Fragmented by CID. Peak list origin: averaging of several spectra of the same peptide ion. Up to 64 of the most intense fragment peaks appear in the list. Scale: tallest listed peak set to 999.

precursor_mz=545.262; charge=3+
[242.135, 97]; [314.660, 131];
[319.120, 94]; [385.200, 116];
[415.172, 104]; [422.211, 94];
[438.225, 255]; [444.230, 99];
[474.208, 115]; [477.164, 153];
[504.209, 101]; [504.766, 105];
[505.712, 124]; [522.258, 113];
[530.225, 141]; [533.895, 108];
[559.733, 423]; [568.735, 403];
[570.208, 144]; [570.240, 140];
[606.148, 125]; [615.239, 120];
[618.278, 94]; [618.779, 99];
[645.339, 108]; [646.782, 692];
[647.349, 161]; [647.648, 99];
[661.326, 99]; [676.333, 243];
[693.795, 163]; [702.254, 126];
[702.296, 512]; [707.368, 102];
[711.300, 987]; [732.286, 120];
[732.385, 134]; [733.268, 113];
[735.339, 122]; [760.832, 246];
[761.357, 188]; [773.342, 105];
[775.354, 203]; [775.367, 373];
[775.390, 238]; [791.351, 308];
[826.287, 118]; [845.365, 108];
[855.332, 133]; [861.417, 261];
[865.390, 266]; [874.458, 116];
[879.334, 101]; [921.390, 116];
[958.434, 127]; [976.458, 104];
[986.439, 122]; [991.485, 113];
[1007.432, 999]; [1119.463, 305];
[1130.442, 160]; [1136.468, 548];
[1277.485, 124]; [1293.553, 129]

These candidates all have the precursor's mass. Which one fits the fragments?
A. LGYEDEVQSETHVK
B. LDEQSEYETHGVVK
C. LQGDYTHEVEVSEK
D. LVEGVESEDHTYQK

The answer is LVEGVESEDHTYQK, option D. Matched b and y ions by option: 1 for A, 4 for B, 2 for C and 12 for D.

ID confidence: 99%
Ions assigned: 385.200 [int(VEGV)] | 415.172 [int(EGVE)] | 438.225 [y3] | 504.209 [y8++] | 522.258 [y4-NH3] | 530.225 [int(HTYQ)] | 559.733 [y9-H2O++] | 568.735 [y9++] | 618.278 [y10++] | 618.779 [y10++ M+1] | 646.782 [y11++] | 676.333 [y5] | 702.296 [y12-H2O++] | 711.300 [y12++] | 735.339 [b13-H2O++] | 760.832 [y13++] | 773.342 [y6-H2O] | 791.351 [y6] | 958.434 [b9] | 1007.432 [y8] | 1119.463 [y9-NH3] | 1136.468 [y9]